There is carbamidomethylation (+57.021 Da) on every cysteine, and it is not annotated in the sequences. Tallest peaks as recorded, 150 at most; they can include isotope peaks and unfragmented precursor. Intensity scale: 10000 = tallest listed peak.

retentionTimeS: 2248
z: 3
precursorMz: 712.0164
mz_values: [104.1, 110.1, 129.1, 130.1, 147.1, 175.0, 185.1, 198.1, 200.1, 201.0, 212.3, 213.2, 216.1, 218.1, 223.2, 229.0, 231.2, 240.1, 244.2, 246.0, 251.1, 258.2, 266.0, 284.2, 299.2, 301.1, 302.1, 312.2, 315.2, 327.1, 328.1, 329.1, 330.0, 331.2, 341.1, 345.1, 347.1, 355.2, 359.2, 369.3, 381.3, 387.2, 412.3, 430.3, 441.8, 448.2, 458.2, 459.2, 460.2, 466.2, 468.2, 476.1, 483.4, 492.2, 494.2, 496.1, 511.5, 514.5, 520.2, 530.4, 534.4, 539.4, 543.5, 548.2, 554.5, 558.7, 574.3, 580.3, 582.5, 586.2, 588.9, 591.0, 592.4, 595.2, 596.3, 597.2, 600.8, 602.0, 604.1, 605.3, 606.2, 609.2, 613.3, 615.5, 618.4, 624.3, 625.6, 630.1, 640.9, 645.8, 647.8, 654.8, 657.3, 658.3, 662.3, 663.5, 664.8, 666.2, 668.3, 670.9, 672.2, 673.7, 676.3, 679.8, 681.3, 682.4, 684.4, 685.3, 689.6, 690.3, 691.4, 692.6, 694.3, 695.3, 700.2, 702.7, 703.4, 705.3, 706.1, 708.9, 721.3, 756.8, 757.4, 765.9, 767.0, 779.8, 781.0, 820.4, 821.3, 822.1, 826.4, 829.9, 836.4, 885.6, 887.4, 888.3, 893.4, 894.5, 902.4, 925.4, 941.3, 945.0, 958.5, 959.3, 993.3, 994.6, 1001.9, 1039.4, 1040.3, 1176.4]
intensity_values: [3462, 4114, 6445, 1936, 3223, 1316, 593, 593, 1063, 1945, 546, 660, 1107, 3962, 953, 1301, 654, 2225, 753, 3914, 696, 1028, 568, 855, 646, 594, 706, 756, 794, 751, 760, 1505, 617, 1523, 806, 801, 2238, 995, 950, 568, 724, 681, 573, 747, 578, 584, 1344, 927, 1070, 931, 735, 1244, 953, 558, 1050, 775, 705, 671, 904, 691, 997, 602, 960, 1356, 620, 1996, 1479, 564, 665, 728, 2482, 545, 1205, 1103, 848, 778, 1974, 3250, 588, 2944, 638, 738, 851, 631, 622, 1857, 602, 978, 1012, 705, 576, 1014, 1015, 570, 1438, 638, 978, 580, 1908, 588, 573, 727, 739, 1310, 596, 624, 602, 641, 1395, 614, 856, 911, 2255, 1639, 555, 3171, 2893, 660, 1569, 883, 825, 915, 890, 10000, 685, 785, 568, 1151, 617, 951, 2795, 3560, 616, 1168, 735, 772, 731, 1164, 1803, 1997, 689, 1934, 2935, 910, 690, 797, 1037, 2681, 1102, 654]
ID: MNTEKPSVAHNVDHNEIAK (0.99)
Precursor error: +0.0 ppm | Bonds covered: 15 of 18 | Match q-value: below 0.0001 | Neutral mass: 2133.027 Da
Labelled peaks: 104.1 [immonium M]; 110.1 [immonium H]; 129.1 [y1-H2O]; 147.1 [y1]; 200.1 [y2-H2O]; 218.1 [y2]; 229.0 [b2-NH3]; 246.0 [b2]; 331.2 [y3]; 347.1 [b3]; 460.2 [y4]; 476.1 [b4]; 520.2 [y9++]; 548.2 [b10++]; 574.3 [y5]; 586.2 [b5-H2O]; 588.9 [y10++]; 602.0 [b16+++]; 605.3 [b11++]; 624.3 [y11++]; 654.8 [b12++]; 694.3 [y6-NH3]; 706.1 [precursor-H2O+++]; 765.9 [y14++]; 826.4 [y7]; 829.9 [y15++]; 887.4 [b8]; 894.5 [y16++]; 902.4 [b16++]; 925.4 [y8]; 945.0 [y17++]; 958.5 [b9]; 959.3 [b9 iso1]; 1001.9 [y18++]; 1039.4 [y9]; 1040.3 [y9 iso1]; 1176.4 [y10]

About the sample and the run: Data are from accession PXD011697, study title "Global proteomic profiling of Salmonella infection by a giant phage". Organism: Salmonella phage SPN3US. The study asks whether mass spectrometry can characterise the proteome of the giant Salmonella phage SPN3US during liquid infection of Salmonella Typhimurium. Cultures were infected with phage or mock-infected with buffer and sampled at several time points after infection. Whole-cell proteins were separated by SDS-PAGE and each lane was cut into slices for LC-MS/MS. Experimental condition: material: cells; medium: M9CA medium with glucose. The proteins underwent trypsin digestion. Measurements were performed with Orbitrap Fusion Lumos as the instrument. Expect fragment mass errors of up to 0.5 m/z.